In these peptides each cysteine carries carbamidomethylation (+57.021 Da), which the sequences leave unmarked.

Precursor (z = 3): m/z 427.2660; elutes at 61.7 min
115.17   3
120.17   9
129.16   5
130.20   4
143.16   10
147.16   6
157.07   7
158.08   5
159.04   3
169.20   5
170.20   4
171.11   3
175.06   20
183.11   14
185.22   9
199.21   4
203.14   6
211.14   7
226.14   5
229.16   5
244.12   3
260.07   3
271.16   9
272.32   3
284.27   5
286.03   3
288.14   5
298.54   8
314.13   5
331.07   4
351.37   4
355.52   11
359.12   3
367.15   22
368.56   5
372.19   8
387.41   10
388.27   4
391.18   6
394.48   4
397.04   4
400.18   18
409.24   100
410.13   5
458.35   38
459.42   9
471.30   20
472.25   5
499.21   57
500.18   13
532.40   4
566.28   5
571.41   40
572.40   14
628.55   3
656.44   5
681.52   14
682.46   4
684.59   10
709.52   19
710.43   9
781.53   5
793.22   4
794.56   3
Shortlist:
#1 RDGAVPLIAVLR, 0.99
Formula: C57H102N18O15 | Theoretical neutral mass: 1278.7772 Da | Explained intensity: 49% | Cleavages seen: 8 of 11 | Source protein: Cobyric acid synthase (cobQ, A0AAX3WIW2) | Protein positions: 248-259 | Measured neutral mass: 1278.776 Da
Interpreted peaks: 499.21 b5, 571.41 y5, 458.35 y4, 175.06 y1, 471.30 a5, 709.52 b7, 400.18 b4, 572.40 y5 13C, 500.18 b5 13C, 355.52 b7 2+, 684.59 y6, 387.41 y3, 710.43 b7 13C, 459.42 y4 13C, 271.16 y2-NH3, 372.19 a4, 129.16 a1, 781.53 y7, 288.14 y2, 388.27 y3 13C, 244.12 a2

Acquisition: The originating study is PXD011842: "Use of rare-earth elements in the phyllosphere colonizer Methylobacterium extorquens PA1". The sample was obtained from Methylorubrum extorquens PA1. Sample conditions: strain: PA1; material: bacterial cells. Digestion enzyme: trypsin. The mass spectrometer used was Orbitrap Fusion, with HCD as the fragmentation method. The fragment scans are low resolution (about ±0.5 m/z).